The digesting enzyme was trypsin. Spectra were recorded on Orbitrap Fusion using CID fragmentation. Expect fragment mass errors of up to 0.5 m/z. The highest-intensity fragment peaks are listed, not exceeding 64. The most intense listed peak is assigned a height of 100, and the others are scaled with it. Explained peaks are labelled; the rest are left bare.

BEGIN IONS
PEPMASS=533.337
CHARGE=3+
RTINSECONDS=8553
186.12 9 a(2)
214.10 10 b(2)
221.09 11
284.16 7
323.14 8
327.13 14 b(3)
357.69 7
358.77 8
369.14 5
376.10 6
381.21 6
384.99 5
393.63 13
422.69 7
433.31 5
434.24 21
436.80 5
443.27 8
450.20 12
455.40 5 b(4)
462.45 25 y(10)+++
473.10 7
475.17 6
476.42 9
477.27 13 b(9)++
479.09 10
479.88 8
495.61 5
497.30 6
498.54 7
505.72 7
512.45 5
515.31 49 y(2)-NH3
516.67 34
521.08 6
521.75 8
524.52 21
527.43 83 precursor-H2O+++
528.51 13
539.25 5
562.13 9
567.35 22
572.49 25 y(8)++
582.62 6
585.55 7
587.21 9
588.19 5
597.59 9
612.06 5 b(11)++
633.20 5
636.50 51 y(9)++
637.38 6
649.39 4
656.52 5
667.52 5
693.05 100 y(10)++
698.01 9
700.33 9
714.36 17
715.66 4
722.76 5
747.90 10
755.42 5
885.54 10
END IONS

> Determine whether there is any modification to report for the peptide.
Yes, a TMT 6/10/11-plex tag on K12.

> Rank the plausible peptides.
NVIQSVLQAIRK[+229.1629] (99%)

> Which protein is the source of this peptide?
Cytoplasmic FMR1-interacting protein 1 (CYFIP1, Q7L576), residues 505 to 516.